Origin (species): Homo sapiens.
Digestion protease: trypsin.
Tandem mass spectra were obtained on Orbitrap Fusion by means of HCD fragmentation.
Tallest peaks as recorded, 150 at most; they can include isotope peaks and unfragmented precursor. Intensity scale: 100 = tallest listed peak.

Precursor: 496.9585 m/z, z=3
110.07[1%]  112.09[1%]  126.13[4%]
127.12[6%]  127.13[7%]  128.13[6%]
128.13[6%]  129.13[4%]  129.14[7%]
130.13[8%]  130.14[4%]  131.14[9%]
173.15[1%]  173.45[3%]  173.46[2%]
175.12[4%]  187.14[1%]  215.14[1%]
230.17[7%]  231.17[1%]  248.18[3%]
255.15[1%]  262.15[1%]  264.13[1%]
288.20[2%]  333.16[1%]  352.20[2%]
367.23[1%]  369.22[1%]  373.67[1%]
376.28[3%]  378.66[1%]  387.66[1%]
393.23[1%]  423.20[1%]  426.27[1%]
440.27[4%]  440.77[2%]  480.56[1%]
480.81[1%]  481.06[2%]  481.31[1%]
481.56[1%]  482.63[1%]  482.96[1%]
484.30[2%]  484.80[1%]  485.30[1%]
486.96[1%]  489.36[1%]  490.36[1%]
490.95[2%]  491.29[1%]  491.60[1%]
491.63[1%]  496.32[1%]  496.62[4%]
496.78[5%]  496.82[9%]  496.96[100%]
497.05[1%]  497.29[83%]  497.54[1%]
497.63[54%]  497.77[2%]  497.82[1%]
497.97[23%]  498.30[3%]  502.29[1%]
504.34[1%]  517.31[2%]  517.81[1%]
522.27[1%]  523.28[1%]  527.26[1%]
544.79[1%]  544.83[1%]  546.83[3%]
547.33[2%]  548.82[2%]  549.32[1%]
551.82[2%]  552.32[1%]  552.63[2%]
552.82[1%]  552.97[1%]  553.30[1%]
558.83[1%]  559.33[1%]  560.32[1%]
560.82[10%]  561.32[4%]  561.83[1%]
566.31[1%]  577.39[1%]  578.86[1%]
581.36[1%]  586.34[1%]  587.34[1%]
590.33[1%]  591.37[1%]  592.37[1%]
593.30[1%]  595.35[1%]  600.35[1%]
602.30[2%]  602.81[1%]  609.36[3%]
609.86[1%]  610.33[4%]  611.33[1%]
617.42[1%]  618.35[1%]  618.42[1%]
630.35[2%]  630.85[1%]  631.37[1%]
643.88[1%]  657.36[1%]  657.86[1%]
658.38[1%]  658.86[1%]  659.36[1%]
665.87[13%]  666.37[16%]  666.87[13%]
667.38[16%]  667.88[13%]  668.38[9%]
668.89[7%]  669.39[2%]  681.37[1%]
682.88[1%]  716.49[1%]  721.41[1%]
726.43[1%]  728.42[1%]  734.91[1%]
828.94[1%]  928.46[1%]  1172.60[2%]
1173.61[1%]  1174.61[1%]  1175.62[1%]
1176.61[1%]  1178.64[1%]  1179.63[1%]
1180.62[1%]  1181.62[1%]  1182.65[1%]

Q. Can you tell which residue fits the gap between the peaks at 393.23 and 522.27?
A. The spacing comes out at 129.04. That corresponds to glutamate (E), residue mass 129.04.

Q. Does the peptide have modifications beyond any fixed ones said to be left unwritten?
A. Yes, the peptide has a TMT 6/10/11-plex tag on the N-terminus and a TMT 6/10/11-plex tag on K3.

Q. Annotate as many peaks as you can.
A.
y1 175.12
y3 369.22
y6 610.33
y7^2 484.30
y8^2 548.82
b1 393.23
b2 522.27
b3^2 440.27
b5^2 517.31
b6^2 560.82
b7^2 609.36
y2-17 255.15
y3-17 352.20
y6-17 593.30
b6-18^2 551.82
b7-18^2 600.35
parent-18^3 490.95
parent^3 496.96
Imm-R-17 112.09
whole tag 230.17
tag reporter 126.13
tag reporter 127.12
tag reporter 127.13
tag reporter 128.13
tag reporter 128.13
tag reporter 129.13
tag reporter 129.14
tag reporter 130.13
tag reporter 130.14
tag reporter 131.14
whole tag iso1 231.17
b3^2 iso1 440.77
y7^2 iso1 484.80
y7^2 iso2 485.30
parent-18^3 iso1 491.29
parent^3 iso1 497.29
b5^2 iso1 517.81
b2 iso1 523.28
y8^2 iso1 549.32
b6-18^2 iso1 552.32
b6-18^2 iso2 552.82
b6^2 iso1 561.32
b6^2 iso2 561.83
b7^2 iso1 609.86
y6 iso1 611.33

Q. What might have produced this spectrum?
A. [TMT6plex]-YEK[TMT6plex]PGSPPR, probability 99%

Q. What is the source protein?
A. Fibronectin (FN1, P02751), residues 2028 to 2036.

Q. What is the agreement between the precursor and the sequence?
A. Calculation gives m/z 496.9573, hence an error of +2.3 ppm.

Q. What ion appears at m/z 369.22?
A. m/z 369.22 represents y3, namely the last 3 residues (PPR), charge 1+.